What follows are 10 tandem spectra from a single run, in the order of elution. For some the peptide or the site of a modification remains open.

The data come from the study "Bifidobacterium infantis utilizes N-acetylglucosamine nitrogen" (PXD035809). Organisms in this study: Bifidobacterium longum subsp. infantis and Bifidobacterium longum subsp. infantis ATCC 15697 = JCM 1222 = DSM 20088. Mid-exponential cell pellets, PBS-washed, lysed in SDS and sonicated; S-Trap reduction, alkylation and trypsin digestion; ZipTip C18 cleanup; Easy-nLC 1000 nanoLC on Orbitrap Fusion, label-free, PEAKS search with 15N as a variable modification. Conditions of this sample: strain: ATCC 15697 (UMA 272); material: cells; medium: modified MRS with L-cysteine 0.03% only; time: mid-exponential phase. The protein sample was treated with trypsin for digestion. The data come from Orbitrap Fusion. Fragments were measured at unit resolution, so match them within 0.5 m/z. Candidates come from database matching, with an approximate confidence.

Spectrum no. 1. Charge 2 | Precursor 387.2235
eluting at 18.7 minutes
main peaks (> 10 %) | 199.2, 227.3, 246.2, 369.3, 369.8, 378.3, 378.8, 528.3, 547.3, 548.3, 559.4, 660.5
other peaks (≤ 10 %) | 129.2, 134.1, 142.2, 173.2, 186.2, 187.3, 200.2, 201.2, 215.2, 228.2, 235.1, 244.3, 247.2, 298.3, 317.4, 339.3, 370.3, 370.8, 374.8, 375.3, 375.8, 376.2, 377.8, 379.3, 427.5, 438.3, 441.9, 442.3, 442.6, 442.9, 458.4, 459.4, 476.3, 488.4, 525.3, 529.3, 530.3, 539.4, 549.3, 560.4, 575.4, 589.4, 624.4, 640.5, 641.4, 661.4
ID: LLADDVK
Probability correct: 55%
Peak identities:
- 199.2: a2
- 227.3: b2
- 246.2: y2
- 298.3: b3
- 378.3: precursor-H2O(2+)
- 476.3: y4
- 528.3: b5
- 547.3: y5
- 548.3: y5+i
- 660.5: y6
- 661.4: y6+i

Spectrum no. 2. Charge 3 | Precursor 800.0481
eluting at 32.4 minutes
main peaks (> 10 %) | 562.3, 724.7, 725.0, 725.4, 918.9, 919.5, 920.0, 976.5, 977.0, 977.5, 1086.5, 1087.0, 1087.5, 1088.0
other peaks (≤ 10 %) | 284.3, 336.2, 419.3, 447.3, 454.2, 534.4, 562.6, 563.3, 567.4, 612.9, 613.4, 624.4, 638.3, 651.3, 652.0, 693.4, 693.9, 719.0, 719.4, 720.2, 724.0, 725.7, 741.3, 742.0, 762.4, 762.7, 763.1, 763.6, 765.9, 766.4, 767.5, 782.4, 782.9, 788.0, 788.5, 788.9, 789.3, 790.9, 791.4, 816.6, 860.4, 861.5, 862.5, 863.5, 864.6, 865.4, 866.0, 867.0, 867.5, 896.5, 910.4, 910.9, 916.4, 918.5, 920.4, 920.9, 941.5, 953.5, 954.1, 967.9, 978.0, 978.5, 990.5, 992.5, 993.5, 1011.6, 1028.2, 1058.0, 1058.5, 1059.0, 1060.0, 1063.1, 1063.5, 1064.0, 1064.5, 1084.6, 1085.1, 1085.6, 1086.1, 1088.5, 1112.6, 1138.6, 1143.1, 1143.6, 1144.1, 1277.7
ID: LLGYDPEESFHVDEEALAHAR
Probability correct: 99%
Peak identities:
- 447.3: b4
- 454.2: y4
- 562.3: b5
- 725.0: y19(3+)
- 762.7: y20(3+)
- 788.5: b7
- 918.9: y16(2+)
- 976.5: y17(2+)
- 1011.6: y9
- 1058.0: y18(2+)
- 1086.5: y19(2+)
- 1143.1: y20(2+)

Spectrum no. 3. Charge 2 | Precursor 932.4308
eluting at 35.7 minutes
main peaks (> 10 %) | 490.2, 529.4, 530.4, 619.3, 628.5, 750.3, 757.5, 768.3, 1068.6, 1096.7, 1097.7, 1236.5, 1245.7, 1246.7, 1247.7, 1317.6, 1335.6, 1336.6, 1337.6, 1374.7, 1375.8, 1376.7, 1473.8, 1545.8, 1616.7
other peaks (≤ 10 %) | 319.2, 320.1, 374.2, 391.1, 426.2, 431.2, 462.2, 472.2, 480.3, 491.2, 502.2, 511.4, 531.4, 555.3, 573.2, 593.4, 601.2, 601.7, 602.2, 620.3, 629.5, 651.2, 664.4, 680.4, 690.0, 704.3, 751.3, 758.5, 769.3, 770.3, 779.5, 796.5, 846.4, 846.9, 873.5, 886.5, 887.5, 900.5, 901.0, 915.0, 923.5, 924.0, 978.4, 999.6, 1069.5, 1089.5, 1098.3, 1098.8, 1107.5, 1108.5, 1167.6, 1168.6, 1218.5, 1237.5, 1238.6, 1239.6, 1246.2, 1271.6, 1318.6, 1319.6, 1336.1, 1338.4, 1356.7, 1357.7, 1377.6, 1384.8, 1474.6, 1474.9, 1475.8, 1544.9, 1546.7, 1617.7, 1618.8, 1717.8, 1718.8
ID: GDM[+15.9949]AVEC[+45.9877]PLEEVPLATK
Probability correct: 90%
Peak identities:
- 319.2: y3
- 320.1: b3
- 391.1: b4
- 462.2: a5
- 472.2: b5-H2O
- 490.2: b5
- 491.2: b5+i
- 511.4: y5-H2O
- 529.4: y5
- 530.4: y5+i
- 601.2: b6-H2O
- 619.3: b6
- 620.3: b6+i
- 628.5: y6
- 629.5: y6+i
- 750.3: b7-H2O
- 757.5: y7
- 758.5: y7+i
- 768.3: b7
- 769.3: b7+i
- 886.5: y8
- 887.5: y8+i
- 923.5: precursor-H2O(2+)
- 978.4: b9
- 999.6: y9
- 1089.5: b10-H2O
- 1096.7: y10
- 1097.7: y10+i
- 1107.5: b10
- 1108.5: b10+i
- 1218.5: b11-H2O
- 1236.5: b11
- 1237.5: b11+i
- 1245.7: y11
- 1317.6: b12-H2O
- 1318.6: b12-H2O+i
- 1335.6: b12
- 1356.7: y12-H2O
- 1357.7: y12-NH3
- 1374.7: y12
- 1375.8: y12+i
- 1473.8: y13
- 1544.9: y14
- 1545.8: b14
- 1546.7: b14+i
- 1616.7: b15
- 1617.7: b15+i
- 1717.8: b16
- 1718.8: b16+i

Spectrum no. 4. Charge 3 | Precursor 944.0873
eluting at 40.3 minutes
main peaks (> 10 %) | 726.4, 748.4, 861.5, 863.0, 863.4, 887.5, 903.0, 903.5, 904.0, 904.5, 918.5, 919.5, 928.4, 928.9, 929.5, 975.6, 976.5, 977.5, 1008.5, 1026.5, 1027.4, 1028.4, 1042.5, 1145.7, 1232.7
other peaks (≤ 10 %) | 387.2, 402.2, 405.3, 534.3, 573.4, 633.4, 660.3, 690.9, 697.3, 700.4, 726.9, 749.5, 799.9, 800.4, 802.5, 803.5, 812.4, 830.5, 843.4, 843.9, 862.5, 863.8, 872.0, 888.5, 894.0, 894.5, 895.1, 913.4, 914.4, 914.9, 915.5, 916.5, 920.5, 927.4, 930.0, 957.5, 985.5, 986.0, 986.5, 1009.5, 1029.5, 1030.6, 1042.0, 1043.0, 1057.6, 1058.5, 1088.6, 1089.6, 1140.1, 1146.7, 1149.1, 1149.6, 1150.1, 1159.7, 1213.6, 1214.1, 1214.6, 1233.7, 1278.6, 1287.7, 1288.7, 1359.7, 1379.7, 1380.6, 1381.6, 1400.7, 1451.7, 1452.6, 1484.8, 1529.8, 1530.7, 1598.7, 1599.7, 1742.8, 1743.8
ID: IC[+45.9877]DGVYDDVPEQAFSGIGGIDDLEEK
Probability correct: 90%
Peak identities:
- 387.2: y3-H2O
- 405.3: y3
- 534.3: b5
- 573.4: y11(2+)
- 633.4: y5
- 697.3: b6
- 726.4: b13(2+) or y14(2+)
- 748.4: y6
- 749.5: y6+i
- 799.9: b14(2+)
- 812.4: b7
- 861.5: y7
- 862.5: y7+i
- 863.0: b16-H2O(2+)
- 872.0: b16(2+)
- 903.0: y17(2+)
- 918.5: y8
- 919.5: y8+i
- 927.4: b8
- 928.4: b17(2+)
- 975.6: y9
- 976.5: y9+i
- 985.5: b19(2+)
- 1008.5: b9-H2O
- 1009.5: b9-H2O+i
- 1026.5: b9
- 1027.4: b9+i
- 1042.0: b20(2+)
- 1088.6: y10
- 1089.6: y10+i
- 1145.7: y11
- 1146.7: y11+i
- 1149.1: y21(2+)
- 1213.6: b23(2+)
- 1214.6: y12-H2O
- 1232.7: y12
- 1233.7: y12+i
- 1379.7: y13
- 1380.6: b12
- 1381.6: b12+i
- 1451.7: b13
- 1452.6: b13+i
- 1598.7: b14
- 1599.7: b14+i
- 1742.8: b16
- 1743.8: b16+i

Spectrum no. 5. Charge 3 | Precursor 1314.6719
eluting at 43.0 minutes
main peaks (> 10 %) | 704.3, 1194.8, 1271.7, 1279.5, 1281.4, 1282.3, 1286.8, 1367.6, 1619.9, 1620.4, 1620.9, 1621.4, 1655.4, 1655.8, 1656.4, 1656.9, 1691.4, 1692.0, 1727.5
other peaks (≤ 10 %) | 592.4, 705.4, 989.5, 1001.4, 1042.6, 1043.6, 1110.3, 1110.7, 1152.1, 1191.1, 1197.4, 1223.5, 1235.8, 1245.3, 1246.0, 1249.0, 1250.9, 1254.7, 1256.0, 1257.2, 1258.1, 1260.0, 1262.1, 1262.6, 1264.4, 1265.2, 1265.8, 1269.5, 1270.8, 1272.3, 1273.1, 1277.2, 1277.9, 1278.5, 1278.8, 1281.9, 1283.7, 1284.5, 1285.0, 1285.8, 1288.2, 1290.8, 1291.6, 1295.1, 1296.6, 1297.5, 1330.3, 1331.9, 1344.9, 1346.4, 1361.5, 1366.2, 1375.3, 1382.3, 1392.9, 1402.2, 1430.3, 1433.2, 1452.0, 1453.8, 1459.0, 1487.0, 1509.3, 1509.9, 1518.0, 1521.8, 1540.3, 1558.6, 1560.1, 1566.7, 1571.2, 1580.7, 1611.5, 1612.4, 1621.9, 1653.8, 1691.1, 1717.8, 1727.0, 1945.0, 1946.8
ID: FDVEAAAPVAAVAAVAGAAAPAEEEKDEFDVILSAVGDKK
Probability correct: 90%
Peak identities:
- 704.3: y7 or b7
- 1042.6: b11
- 1245.3: y24(2+)
- 1271.7: y25-H2O(2+)
- 1283.7: b14
- 1291.6: y12
- 1330.3: y26(2+)
- 1453.8: b16
- 1521.8: y31(2+)
- 1619.9: y33(2+) or b33(2+)
- 1655.8: y34(2+)
- 1691.1: y35(2+)

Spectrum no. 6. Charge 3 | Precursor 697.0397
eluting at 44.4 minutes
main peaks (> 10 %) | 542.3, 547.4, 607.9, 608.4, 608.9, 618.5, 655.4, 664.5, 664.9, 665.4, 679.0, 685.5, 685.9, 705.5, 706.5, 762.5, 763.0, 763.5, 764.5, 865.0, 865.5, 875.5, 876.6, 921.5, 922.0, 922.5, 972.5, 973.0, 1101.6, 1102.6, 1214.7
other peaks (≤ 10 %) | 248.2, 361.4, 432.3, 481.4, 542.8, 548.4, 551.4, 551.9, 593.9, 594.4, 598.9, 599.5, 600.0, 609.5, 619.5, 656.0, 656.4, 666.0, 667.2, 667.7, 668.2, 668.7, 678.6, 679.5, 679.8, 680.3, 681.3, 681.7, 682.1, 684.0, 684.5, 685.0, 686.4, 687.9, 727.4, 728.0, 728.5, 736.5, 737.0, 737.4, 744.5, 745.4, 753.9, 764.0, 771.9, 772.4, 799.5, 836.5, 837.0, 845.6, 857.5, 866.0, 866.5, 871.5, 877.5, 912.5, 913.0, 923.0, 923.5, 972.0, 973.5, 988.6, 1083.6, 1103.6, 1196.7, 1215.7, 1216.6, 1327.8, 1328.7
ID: QASITQELTEIIGSADALTK
Probability correct: 99%
Peak identities:
- 248.2: y2
- 361.4: y3
- 432.3: y4
- 542.3: b10-H2O(2+)
- 547.4: y5
- 548.4: y5+i
- 607.9: b11(2+)
- 618.5: y6
- 619.5: y6+i
- 655.4: b12-H2O(2+)
- 664.5: b12(2+)
- 705.5: y7
- 706.5: y7+i
- 736.5: b14(2+)
- 744.5: y8-H2O
- 762.5: y8
- 763.0: b15-H2O(2+)
- 845.6: y16(2+)
- 865.0: b17(2+)
- 871.5: b8
- 875.5: y9
- 876.6: y9+i
- 921.5: b18(2+)
- 972.0: b19(2+) or y19-H2O(2+)
- 972.5: b9
- 988.6: y10
- 1083.6: b10-H2O
- 1101.6: b10
- 1102.6: b10+i
- 1196.7: b11-H2O
- 1214.7: b11
- 1215.7: b11+i
- 1327.8: b12
- 1328.7: b12+i

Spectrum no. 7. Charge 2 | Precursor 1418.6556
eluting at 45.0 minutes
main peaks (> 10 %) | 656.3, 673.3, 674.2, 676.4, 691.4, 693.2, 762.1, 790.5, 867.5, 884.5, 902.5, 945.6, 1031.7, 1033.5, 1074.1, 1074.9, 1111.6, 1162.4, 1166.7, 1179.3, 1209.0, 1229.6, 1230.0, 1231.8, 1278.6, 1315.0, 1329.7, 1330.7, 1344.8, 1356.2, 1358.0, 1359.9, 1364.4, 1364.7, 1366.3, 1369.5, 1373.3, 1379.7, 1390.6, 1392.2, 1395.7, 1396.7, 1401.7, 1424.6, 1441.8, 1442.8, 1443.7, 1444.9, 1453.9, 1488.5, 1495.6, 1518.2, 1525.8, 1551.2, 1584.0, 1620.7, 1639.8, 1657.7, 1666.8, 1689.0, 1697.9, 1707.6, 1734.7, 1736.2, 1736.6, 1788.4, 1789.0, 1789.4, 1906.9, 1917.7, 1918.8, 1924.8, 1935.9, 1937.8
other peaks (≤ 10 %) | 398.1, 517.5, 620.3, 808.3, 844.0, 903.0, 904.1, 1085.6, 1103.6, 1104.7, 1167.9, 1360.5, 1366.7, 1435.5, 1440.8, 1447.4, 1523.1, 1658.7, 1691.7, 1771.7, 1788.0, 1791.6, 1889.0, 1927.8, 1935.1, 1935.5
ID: ATDAFNAPIC[+45.9877]ETDPEIAELLDSELGR
Probability correct: 90%
Peak identities:
- 620.3: b6
- 676.4: y6
- 691.4: b7
- 884.5: b9-NH3
- 902.5: y8
- 1031.7: y9
- 1033.5: b10-NH3
- 1085.6: y10-NH3
- 1344.8: y12
- 1395.7: b13
- 1396.7: b13+i
- 1441.8: y13
- 1639.8: y15-H2O
- 1734.7: b16
- 1906.9: a18
- 1935.9: y17

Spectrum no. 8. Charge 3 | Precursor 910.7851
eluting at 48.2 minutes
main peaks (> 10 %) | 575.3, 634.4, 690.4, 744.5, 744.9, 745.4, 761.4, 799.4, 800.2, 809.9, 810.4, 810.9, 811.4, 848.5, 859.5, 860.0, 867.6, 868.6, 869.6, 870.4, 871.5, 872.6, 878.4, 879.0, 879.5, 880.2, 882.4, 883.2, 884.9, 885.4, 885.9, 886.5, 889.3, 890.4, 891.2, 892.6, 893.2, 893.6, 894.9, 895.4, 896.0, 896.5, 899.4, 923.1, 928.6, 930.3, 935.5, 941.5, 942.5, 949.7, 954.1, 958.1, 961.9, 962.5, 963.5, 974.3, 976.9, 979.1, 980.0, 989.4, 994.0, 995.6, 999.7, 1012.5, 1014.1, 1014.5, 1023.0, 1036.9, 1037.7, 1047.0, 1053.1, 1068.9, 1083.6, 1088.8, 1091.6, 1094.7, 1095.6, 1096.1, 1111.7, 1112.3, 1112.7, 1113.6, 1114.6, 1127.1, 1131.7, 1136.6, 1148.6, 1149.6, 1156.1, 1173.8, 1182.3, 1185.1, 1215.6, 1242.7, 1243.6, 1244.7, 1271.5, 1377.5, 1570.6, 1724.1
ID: not identified

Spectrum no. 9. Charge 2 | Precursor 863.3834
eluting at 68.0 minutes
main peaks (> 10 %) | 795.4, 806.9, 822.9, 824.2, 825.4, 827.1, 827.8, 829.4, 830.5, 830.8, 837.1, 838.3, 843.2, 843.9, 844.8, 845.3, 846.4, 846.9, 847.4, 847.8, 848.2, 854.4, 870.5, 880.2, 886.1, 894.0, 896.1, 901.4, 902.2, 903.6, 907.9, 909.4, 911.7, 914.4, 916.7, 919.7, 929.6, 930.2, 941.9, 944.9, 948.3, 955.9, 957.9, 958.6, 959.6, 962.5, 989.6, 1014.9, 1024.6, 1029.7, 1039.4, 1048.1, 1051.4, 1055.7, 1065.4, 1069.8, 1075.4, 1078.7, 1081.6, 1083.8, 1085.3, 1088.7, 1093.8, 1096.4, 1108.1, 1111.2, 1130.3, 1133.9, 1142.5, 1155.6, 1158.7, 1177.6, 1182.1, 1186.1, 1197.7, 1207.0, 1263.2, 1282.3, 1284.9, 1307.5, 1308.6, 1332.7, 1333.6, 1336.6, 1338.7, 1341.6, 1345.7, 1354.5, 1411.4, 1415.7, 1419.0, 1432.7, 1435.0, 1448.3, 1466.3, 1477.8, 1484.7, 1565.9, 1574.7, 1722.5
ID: TMDAC[+45.9877]EAGDNTGLLLR
Probability correct: 90%
Peak identities:
- 854.4: precursor-H2O(2+)
- 901.4: y8
- 958.6: y9
- 959.6: y9+i
- 1029.7: y10
- 1155.6: b11
- 1158.7: y11

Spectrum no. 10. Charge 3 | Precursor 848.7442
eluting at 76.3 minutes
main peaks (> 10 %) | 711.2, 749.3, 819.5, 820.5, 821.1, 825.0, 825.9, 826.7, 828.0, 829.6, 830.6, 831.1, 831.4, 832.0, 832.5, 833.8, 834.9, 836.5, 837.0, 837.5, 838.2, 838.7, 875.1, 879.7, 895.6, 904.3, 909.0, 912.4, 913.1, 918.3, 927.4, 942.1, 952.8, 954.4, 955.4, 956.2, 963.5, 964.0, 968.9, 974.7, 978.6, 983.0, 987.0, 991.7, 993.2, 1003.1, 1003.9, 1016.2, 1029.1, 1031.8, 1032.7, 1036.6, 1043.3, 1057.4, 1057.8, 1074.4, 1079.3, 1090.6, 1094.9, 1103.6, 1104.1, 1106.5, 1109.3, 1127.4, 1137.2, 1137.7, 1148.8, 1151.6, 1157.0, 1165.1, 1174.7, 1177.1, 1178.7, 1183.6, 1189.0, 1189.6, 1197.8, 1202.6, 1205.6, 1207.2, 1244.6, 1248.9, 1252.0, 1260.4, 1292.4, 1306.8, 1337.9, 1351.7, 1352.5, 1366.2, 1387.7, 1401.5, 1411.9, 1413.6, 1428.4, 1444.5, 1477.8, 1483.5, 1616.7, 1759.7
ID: not identified